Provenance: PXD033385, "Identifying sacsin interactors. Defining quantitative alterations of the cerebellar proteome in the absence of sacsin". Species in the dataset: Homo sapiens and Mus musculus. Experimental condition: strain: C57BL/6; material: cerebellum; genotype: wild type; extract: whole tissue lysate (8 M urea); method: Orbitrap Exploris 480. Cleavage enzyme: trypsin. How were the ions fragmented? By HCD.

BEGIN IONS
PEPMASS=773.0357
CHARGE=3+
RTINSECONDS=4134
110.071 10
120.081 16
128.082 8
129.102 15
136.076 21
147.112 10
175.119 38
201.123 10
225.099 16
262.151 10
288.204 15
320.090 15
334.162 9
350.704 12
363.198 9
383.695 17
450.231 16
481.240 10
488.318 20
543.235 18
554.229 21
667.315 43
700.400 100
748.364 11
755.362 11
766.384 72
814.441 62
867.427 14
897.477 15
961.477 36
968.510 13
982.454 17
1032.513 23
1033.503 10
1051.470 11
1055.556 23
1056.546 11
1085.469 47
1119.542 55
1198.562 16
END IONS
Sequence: SHSNQLVTDCISAM[Oxidation]NPDTVLR (confidence 0.99)
Formula: C94H157N29O35S2 | Monoisotopic mass: 2316.0838 Da | Precursor error: +0.6 ppm | Share of listed intensity explained: 81% | Backbone bonds with an ion: 15 of 20 | Neutral mass: 2316.085 Da
Ion assignments: 175.119: y(1), 288.204: y(2), 488.318: y(4), 700.400: y(6), 350.704: y(6)++, 814.441: y(7), 961.477: y(8), 481.240: y(8)++, 1032.513: y(9), 1119.542: y(10), 225.099: b(2), 554.229: b(5), 667.315: b(6), 334.162: b(6)++, 766.384: b(7), 383.695: b(7)++, 867.427: b(8), 982.454: b(9), 1085.469: b(10), 543.235: b(10)++, 1198.562: b(11), 897.477: y(8)-CH4SO, 968.510: y(9)-CH4SO, 748.364: b(7)-H2O, 201.123: int(VT), 320.090: int(TDC), 110.071: Imm-H